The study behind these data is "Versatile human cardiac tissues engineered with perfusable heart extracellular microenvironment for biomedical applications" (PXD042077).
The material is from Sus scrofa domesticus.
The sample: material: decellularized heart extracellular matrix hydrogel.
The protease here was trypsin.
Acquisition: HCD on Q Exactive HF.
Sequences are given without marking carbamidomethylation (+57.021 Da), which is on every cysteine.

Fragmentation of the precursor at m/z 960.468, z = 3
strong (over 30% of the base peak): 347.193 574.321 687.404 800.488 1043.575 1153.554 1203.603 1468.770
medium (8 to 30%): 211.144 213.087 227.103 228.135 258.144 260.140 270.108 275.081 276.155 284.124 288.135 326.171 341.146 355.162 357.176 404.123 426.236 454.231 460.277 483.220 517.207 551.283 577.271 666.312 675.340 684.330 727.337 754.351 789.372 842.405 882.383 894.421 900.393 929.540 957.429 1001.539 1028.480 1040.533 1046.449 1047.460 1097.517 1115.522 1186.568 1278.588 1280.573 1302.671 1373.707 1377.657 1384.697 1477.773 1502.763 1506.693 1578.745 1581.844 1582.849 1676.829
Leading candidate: AGPDLTESEKSYVEAVCNEIINIAEK
ID confidence: firm, 99%
Formula: C123H199N31O46S | Monoisotopic mass: 2878.3906 Da | Share of listed intensity explained: 69% | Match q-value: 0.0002 | Measured neutral mass: 2878.382 Da
Annotated peaks: 213.09 PD internal, 228.14 IN internal, 258.14 y2-H2O, 270.11 GPD internal, 275.08 CN internal, 276.16 y2, 326.17 PDL internal, 341.15 b4, 347.19 y3, 357.18 NEI internal, 404.12 CNE internal, 426.24 a5, 454.23 b5, 460.28 y4, 517.21 CNEI internal, 574.32 y5, 666.31 b7-H2O, 687.40 y6, 789.37 b15 2+, 800.49 y7, 882.38 b9-H2O, 900.39 b9, 929.54 y8, 1028.48 b10, 1043.58 y9, 1097.52 b11-H2O, 1115.52 b11, 1153.55 b21 2+, 1186.57 y10-NH3, 1203.60 y10, 1278.59 b12, 1302.67 y11, 1373.71 y12, 1377.66 b13, 1502.76 y13, 1506.69 b14